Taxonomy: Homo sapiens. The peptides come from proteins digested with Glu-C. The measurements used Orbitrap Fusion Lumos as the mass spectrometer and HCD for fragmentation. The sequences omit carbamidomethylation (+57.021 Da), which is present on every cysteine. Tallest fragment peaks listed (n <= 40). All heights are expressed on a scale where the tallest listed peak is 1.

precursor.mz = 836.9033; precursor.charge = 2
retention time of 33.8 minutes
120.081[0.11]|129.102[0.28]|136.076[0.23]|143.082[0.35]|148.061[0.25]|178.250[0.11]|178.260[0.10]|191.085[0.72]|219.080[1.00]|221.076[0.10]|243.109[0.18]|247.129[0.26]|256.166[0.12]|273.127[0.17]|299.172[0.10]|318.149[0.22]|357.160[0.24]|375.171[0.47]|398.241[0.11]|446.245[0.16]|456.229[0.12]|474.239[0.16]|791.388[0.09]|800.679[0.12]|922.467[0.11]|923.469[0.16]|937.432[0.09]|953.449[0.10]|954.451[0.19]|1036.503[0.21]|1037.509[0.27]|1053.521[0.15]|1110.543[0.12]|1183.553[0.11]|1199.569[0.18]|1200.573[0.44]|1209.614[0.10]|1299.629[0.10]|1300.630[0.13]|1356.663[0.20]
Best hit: SMVGVYNGKTFNQVE
Estimated confidence: near certain, 99%
Close rivals: none
Mods: none
Mass error: -0.4 ppm
Cleavages seen: 9 of 14
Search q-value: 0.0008
Source protein: Small ribosomal subunit protein uS19 (RPS15, P62841)
Protein positions: 92-106
Organism: Homo sapiens
Order not shown by the fragments: S1-M2, G8-T10, F11-Q13
Peak annotations: imm. F = 120.081 | imm. Y = 136.076 | y1 = 148.061 | a2 = 191.085 | b2 = 219.080 | internal NQ = 243.109 | y2 = 247.129 | internal VGV = 256.166 | b3 = 318.149 | b4-18 = 357.160 | b4 = 375.171 | a5 = 446.245 | b5-18 = 456.229 | b5 = 474.239 | y8 = 922.467 | y9 = 1036.503 | b10 = 1037.509 | y10 = 1199.569